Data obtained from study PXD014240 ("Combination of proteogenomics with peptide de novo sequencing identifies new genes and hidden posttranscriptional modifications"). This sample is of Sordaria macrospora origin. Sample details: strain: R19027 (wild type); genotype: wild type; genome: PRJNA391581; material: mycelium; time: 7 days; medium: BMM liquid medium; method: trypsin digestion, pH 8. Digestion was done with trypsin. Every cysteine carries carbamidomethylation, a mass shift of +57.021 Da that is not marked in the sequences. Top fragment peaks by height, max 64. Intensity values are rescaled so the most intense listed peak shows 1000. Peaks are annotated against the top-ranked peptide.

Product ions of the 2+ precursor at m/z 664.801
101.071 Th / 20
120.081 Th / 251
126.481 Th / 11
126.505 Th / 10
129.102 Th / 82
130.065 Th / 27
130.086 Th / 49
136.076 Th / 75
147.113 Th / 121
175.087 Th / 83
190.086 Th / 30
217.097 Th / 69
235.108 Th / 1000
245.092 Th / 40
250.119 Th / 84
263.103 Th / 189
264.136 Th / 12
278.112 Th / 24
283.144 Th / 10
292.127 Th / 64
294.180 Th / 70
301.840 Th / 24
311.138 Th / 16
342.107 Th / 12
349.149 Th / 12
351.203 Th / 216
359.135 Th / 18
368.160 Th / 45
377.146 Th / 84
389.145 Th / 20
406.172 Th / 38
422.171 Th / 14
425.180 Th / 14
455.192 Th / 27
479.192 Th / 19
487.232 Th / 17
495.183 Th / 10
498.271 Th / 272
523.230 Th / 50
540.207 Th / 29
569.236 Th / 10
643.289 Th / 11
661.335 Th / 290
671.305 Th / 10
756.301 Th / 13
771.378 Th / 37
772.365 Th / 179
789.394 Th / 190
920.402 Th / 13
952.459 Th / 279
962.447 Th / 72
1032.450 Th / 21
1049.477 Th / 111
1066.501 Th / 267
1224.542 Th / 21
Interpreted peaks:
  235.11 a2
  661.34 y5
  952.46 y7
  498.27 y4
  1066.50 y8
  120.08 imm(F)
  351.20 y3
  789.39 y6
  263.10 b2
  772.37 y6-17
  147.11 y1
  1049.48 y8-17
  250.12 internal-NY-28
  377.15 b3
  129.10 y1-18
  136.08 imm(Y)
  294.18 y2
  292.13 internal-YQ
  130.09 y1-17
  368.16 internal-YFG
  245.09 b2-18
  406.17 internal-NYQ
  540.21 b4
  455.19 internal-YQY
  278.11 internal-NY
  101.07 imm(Q)
  359.14 b3-18
  311.14 internal-YF
  425.18 internal-FNY
  349.15 a3
  264.14 internal-YQ-28
  569.24 internal-NYQY
  283.14 internal-YF-28
Possible identities:
1) DFNYQYFGFK, 99%
Modified residues: none; Elemental formula: C66H81N13O17; Theoretical neutral mass: 1327.5873 Da; Matched intensity: 88%; Protein's organism: Sordaria macrospora; Precursor neutral mass: 1327.587 Da; Residues the ladder does not order: D1-F2